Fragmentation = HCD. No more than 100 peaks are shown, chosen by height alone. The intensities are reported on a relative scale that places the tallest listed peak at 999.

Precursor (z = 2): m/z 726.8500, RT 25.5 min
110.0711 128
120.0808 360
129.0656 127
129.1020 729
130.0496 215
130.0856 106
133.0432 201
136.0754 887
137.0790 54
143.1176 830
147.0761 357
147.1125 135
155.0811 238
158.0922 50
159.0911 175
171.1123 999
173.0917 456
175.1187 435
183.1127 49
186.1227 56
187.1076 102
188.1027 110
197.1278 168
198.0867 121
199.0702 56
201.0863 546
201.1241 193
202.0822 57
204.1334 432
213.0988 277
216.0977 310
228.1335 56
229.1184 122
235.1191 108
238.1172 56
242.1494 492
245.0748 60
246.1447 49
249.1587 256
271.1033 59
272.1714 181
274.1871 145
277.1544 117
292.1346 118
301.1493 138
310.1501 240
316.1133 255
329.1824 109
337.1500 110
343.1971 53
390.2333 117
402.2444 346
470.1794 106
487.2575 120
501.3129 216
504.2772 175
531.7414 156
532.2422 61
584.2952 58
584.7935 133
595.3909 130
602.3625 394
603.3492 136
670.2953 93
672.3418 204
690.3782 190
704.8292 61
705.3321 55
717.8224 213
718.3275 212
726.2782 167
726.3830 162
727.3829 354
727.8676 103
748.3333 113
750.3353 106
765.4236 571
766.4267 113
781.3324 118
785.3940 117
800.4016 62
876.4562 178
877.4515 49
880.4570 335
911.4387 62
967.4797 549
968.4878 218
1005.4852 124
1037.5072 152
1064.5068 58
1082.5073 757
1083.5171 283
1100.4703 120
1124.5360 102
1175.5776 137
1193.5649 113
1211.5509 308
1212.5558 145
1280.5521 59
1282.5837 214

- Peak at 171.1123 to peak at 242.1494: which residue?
  The gap equals 71.0371 and corresponds to alanine (A), which has a residue mass of 71.0371.

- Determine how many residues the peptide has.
  Number of residues: 13.

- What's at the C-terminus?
  R (arginine).

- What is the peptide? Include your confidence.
  GLAEDSDYTVQVR
Reliability: 0.99

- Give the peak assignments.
  175.12 -> y1 | 274.19 -> y2 | 402.24 -> y3 | 501.31 -> y4 | 602.36 -> y5 | 765.42 -> y6 | 880.46 -> y7 | 967.48 -> y8 | 1082.51 -> y9 | 1211.55 -> y10 | 1282.58 -> y11 | 171.11 -> b2 | 242.15 -> b3 | 158.09 -> y1-17 | 1064.51 -> y9-18 | 143.12 -> a2 | 316.11 -> internal AED | 329.18 -> internal TVQ | 136.08 -> imm. Y | 137.08 -> imm. Y isotope | 766.43 -> y6 isotope | 968.49 -> y8 isotope | 1083.52 -> y9 isotope | 1212.56 -> y10 isotope

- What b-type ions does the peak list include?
  b2 and b3.